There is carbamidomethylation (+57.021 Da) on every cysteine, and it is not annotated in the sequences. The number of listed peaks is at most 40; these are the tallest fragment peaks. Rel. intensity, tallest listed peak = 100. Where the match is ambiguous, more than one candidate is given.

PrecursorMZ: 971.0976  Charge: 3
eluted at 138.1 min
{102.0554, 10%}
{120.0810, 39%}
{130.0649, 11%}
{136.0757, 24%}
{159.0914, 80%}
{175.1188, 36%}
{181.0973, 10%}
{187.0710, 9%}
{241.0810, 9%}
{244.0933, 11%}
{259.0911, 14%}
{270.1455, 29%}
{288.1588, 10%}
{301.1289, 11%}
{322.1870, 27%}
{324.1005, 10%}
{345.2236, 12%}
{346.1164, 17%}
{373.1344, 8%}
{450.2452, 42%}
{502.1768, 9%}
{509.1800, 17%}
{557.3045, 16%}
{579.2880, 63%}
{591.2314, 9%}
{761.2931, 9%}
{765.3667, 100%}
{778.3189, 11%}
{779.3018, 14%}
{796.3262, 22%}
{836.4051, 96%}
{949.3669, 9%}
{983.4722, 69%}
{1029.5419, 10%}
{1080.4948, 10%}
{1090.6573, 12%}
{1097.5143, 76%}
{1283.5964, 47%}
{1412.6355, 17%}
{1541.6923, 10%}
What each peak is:
175.1188 → y1 +R
322.1870 → y2 +F
450.2452 → y3 +Q
579.2880 → y4 +E
765.3667 → y5 +W
836.4051 → y6 +A
983.4722 → y7 +F
1097.5143 → y8 +N
1283.5964 → y9 +W
1412.6355 → y10 +E
1541.6923 → y11 +E
288.1588 → b3 +STV
796.3262 → b7
1080.4948 → y8-NH3
270.1455 → b3-H2O
778.3189 → b7-H2O
779.3018 → b7-NH3
187.0710 → internal GE
241.0810 → internal EE-H2O
244.0933 → internal GGE
259.0911 → internal EE
301.1289 → internal WN
324.1005 → internal YC
346.1164 → internal CNA
373.1344 → internal GGEE
509.1800 → internal YCNA
102.0554 → imm(E)
120.0810 → imm(F)
136.0757 → imm(Y)
159.0914 → imm(W)
Putative peptide: STVYCNAIAFGGEEEWNFAWEQFR, 99%
Mods: only the fixed ones
Intensity explained: 90%
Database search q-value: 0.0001
Organism: Mus musculus
Measured neutral mass: 2910.271 Da
Stretches of unproven order: S1-V3, Y4-A7, I8-E13

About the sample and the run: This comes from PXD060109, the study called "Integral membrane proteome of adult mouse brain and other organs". The biological source of the sample is Mus musculus. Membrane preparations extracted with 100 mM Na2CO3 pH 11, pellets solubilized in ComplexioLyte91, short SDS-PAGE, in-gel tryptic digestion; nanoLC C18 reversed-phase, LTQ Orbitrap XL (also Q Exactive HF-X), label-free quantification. Recorded for this sample: genotype: wild type; material: intestine; extract: integral membrane fraction (carbonate-extracted); time: adult. Digestion was done with trypsin.